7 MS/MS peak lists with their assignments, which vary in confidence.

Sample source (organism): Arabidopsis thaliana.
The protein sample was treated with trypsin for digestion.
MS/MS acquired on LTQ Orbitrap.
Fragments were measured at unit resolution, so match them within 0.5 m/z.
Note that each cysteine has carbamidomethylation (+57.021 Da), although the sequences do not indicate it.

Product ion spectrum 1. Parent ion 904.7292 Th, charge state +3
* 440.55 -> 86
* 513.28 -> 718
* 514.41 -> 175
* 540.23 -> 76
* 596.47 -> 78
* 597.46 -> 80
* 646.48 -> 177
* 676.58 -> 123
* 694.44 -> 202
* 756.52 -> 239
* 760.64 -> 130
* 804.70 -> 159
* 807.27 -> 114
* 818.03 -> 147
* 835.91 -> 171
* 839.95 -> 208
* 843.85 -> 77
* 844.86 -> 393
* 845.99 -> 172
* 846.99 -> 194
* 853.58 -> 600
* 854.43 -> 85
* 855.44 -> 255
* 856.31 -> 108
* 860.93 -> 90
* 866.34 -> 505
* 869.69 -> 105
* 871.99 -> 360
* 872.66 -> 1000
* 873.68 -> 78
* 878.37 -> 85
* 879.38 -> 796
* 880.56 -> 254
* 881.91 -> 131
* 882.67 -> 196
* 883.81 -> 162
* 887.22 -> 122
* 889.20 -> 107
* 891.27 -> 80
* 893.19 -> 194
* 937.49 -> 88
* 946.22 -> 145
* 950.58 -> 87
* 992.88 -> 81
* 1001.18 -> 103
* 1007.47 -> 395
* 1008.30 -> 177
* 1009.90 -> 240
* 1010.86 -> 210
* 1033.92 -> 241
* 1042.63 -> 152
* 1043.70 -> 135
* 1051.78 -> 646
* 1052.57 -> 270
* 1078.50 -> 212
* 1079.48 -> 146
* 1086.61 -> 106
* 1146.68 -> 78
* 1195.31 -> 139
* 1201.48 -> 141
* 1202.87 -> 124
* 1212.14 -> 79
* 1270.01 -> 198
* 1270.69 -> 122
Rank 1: NAHPPEPETLDGNM[+15.9949]DAGAGQT[+79.9663]PQLR [0.99]
Modifications: oxidation on M14 and phosphorylation on T21
Monoisotopic mass: 2711.1647 Da
Intensity explained: 55%
Bond coverage: 12 of 24
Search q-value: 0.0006
Residues whose order the peaks leave open: N1-E6, P7-L10, G12-M14, P22-L24
What each peak is:
m/z 513.28: y4
m/z 514.41: y4 iso1
m/z 540.23: y10++
m/z 596.47: y5-H3PO4
m/z 597.46: y11++
m/z 646.48: b6
m/z 694.44: y5
m/z 756.52: y14++
m/z 760.64: b14++
m/z 818.03: b15++
m/z 853.58: b16++
m/z 855.44: b8-NH3
m/z 856.31: b8-NH3 iso1
m/z 871.99: parent-H3PO4+++
m/z 879.38: y7
m/z 880.56: y7 iso1
m/z 881.91: b17++
m/z 946.22: b19++
m/z 950.58: y8
m/z 1007.47: y9
m/z 1008.30: y9 iso1
m/z 1009.90: b20++
m/z 1033.92: y19++
m/z 1051.78: b21-H3PO4++
m/z 1078.50: y10
m/z 1079.48: y10 iso1
m/z 1086.61: b10
m/z 1146.68: y22-H3PO4++
m/z 1201.48: b11
m/z 1270.01: b24++

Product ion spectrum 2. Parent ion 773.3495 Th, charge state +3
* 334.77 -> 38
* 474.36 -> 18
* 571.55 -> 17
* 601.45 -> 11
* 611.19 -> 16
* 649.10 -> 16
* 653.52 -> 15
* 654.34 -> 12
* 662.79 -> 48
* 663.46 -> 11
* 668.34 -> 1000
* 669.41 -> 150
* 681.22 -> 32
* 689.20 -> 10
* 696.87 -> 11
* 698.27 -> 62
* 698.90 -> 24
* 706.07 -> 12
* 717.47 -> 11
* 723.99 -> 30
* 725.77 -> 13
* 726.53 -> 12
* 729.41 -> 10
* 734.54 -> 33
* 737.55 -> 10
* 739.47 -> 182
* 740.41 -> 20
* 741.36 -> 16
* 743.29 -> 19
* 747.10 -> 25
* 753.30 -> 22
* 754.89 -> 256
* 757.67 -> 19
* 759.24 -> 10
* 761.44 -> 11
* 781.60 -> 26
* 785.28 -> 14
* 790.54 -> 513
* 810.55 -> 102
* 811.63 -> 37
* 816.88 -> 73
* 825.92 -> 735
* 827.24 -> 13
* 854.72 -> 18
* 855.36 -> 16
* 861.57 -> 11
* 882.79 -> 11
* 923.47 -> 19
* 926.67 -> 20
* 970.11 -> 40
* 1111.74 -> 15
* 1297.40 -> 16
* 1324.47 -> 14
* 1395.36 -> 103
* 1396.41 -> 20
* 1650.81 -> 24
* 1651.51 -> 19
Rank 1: TVQS[+79.9663]DDEDPWAAIAAPPPTTR [0.50]; T[+79.9663]VQSDDEDPWAAIAAPPPTTR [0.45]
What each peak is, assuming the first:
m/z 334.77: y6++
m/z 662.79: b11++
m/z 668.34: y6
m/z 669.41: y6 iso1
m/z 739.47: y7
m/z 740.41: y7 iso1
m/z 754.89: b13++
m/z 781.60: b14-H2O++
m/z 790.54: b14++
m/z 810.55: y8
m/z 811.63: y8 iso1
m/z 816.88: b15-H2O++
m/z 825.92: b15++
m/z 970.11: b8
m/z 1395.36: b12
m/z 1396.41: b12 iso1
m/z 1650.81: b15

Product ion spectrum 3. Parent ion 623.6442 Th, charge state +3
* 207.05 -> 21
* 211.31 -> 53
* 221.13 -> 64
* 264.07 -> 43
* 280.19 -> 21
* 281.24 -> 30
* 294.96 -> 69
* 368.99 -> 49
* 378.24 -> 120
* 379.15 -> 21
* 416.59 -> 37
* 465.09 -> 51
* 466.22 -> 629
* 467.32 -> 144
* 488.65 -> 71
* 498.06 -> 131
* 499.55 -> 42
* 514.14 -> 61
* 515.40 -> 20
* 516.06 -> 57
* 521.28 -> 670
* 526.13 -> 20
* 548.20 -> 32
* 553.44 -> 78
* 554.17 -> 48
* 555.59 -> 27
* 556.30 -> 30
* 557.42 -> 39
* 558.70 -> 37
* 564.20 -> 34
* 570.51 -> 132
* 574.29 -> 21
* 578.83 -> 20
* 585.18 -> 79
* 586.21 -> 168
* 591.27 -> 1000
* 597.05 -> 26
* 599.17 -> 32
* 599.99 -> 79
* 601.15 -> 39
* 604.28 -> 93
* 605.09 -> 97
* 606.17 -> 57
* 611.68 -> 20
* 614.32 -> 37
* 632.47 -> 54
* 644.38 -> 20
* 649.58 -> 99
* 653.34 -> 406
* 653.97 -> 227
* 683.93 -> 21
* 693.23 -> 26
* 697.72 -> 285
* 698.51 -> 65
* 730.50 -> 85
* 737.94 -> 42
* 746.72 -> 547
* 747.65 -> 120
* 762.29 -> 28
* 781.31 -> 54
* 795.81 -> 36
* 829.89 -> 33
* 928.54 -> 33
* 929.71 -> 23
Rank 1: LPS[+79.9663]PPVAQRLPS[+79.9663]PPPR [0.99]
Modifications: phosphorylation on S3 and phosphorylation on S12
Monoisotopic mass: 1867.9111 Da
Intensity explained: 70%
Bond coverage: 7 of 15
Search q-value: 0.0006
Residues whose order the peaks leave open: A7-L10, P11-S12, P13-R16
What each peak is:
m/z 211.31: b2
m/z 280.19: b3-H3PO4
m/z 378.24: b3
m/z 379.15: b3 iso1
m/z 465.09: b9-H3PO4++
m/z 466.22: y4
m/z 467.32: y4 iso1
m/z 498.06: y13+++
m/z 515.40: y9-H3PO4++
m/z 521.28: b10-H3PO4++ or y14-H3PO4+++
m/z 570.51: b10++
m/z 586.21: y15+++
m/z 591.27: parent-H3PO4+++
m/z 599.99: y10++
m/z 632.47: y6-H3PO4
m/z 644.38: b7-H3PO4
m/z 649.58: y11++
m/z 653.34: b12-H3PO4++ or b6-H2O
m/z 697.72: y13-H3PO4++ or y12++
m/z 730.50: y6
m/z 746.72: y13++
m/z 928.54: b9-H3PO4
m/z 929.71: b9-H3PO4 iso1

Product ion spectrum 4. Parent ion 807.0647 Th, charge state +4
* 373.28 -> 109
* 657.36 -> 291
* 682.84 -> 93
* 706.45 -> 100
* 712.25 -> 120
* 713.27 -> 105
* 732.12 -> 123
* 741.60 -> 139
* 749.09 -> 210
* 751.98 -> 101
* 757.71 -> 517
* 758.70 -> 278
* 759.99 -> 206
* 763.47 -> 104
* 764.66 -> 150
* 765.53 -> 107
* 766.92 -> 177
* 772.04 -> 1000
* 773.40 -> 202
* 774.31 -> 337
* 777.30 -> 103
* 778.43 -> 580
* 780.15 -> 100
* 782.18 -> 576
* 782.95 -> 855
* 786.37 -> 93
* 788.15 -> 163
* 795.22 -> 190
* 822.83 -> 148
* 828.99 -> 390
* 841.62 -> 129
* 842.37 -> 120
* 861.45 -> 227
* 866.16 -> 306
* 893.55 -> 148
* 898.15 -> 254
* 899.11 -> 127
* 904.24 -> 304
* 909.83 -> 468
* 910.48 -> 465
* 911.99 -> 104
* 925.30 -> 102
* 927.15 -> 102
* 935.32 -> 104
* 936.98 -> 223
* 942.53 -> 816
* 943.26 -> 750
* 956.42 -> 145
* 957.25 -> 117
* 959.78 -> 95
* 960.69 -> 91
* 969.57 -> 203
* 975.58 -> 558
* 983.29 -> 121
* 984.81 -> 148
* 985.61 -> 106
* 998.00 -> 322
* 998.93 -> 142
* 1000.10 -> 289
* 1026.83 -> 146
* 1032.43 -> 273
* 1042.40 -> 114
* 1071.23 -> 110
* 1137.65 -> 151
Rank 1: MGLVNES[+79.9663]DSEDSSEHDKDVDDEKYWSE [0.55]; MGLVNESDS[+79.9663]EDSSEHDKDVDDEKYWSE [0.40]
What each peak is, assuming the first:
m/z 712.25: y5
m/z 757.71: b20+++
m/z 772.04: b14-H2O++
m/z 782.95: parent-H3PO4++++
m/z 898.15: y14++ or b16-H2O++
m/z 942.53: y23+++
m/z 956.42: y7
m/z 975.58: y24+++
m/z 984.81: y16++
m/z 998.00: b25+++
m/z 1042.40: y17++
m/z 1071.23: y8

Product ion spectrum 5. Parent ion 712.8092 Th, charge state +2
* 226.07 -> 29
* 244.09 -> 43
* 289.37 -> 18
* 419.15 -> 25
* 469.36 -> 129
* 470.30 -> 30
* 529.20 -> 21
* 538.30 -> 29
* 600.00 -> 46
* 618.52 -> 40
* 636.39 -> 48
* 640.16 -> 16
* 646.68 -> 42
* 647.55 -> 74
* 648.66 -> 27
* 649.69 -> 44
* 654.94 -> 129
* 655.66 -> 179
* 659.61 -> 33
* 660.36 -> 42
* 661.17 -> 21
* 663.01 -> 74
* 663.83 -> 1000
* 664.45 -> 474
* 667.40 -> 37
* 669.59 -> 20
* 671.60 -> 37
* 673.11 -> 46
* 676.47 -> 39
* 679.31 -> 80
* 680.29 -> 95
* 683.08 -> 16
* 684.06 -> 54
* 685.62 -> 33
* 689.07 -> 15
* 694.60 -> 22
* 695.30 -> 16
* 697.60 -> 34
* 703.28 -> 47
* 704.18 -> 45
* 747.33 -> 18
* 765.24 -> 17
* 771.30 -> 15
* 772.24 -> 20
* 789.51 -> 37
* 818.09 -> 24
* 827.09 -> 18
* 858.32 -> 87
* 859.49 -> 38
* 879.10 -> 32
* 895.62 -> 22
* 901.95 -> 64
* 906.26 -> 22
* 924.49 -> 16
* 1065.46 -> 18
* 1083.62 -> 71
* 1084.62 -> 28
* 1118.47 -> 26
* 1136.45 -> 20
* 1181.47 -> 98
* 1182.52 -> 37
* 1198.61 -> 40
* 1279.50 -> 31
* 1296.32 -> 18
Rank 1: KCEELES[+79.9663]PQPK [0.99]
Modifications: phosphorylation on S7
Monoisotopic mass: 1423.6054 Da
Intensity explained: 49%
Bond coverage: 5 of 10
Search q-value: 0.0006
Protein: Protein PHOSPHATE STARVATION RESPONSE 1 (PHR1, Q94CL7)
Position in protein: 393-403
Residues whose order the peaks leave open: K1-C2, E3-L5, P8-Q9, P10-K11
What each peak is:
m/z 244.09: y2
m/z 469.36: y4
m/z 470.30: y4 iso1
m/z 529.20: b4-H2O
m/z 538.30: y5-H3PO4
m/z 600.00: y10-H3PO4++
m/z 636.39: y5
m/z 660.36: b5
m/z 661.17: b5 iso1
m/z 663.83: parent-H3PO4++
m/z 667.40: y6-H3PO4
m/z 747.33: y6-H2O
m/z 789.51: b6
m/z 858.32: b7-H3PO4
m/z 859.49: b7-H3PO4 iso1
m/z 1083.62: b9-H3PO4
m/z 1084.62: b9-H3PO4 iso1
m/z 1118.47: y9-H2O
m/z 1136.45: y9
m/z 1181.47: b9
m/z 1182.52: b9 iso1
m/z 1198.61: y10-H3PO4
m/z 1279.50: y10-NH3

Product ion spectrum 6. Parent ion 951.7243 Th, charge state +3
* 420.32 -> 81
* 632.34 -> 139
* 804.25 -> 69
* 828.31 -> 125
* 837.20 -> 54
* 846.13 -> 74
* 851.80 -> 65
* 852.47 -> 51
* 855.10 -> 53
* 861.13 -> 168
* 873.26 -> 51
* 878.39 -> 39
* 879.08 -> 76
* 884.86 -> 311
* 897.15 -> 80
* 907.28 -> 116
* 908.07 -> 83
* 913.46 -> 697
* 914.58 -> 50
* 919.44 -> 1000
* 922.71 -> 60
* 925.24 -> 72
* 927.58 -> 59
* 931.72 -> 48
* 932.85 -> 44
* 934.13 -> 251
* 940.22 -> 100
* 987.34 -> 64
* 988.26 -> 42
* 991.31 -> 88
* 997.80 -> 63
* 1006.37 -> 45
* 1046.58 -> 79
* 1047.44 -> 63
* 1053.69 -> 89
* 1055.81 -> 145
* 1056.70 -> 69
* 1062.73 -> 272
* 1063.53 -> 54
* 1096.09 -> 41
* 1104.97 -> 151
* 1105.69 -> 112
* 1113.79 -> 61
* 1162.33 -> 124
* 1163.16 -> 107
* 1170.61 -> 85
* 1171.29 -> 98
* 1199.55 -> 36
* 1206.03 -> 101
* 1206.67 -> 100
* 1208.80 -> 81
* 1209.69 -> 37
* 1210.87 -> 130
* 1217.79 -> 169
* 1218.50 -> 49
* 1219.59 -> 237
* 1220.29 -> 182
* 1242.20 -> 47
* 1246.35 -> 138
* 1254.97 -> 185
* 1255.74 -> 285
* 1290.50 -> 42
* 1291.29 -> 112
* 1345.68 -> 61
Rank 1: SDAAANDVETSGEHNRPDTSS[+79.9663]PDWSK [0.75]; SDAAANDVETSGEHNRPDTS[+79.9663]SPDWSK [0.15]
What each peak is, assuming the first:
m/z 420.32: y3
m/z 632.34: y5
m/z 828.31: b16++ or y23-H3PO4+++
m/z 873.26: b9
m/z 884.86: y24+++
m/z 919.44: parent-H3PO4+++
m/z 934.13: b18++
m/z 940.22: y16++
m/z 987.34: y8
m/z 988.26: y8 iso1
m/z 991.31: y17++
m/z 1006.37: y18-H3PO4++
m/z 1055.81: y18++ or y19-H3PO4++
m/z 1062.73: b21-H3PO4++
m/z 1104.97: y19++
m/z 1162.33: y20++
m/z 1170.61: y21-H3PO4++
m/z 1199.55: y10
m/z 1206.03: y22-H3PO4++
m/z 1217.79: b23++
m/z 1219.59: y21++
m/z 1254.97: y22++
m/z 1290.50: y23++

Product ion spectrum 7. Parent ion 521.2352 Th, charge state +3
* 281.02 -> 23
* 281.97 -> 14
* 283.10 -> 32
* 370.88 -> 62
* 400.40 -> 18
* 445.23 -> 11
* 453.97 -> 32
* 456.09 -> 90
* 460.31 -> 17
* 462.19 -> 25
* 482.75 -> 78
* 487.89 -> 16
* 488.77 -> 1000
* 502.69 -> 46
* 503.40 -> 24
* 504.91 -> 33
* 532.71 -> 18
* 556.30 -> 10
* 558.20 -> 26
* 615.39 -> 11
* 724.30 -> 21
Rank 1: SFRS[+79.9663]PS[+79.9663]PSGVPKR [0.75]; S[+79.9663]FRSPS[+79.9663]PSGVPKR [0.15]; SFRS[+79.9663]PSPS[+79.9663]GVPKR [0.05]
Protein: Peptidyl-prolyl cis-trans isomerase CYP63 (CYP63, Q9LY75)
Position in protein: 400-412
What each peak is, assuming the first:
m/z 370.88: y7++
m/z 488.77: parent-H3PO4+++
m/z 502.69: y9++
m/z 558.20: b4
m/z 724.30: b6-H3PO4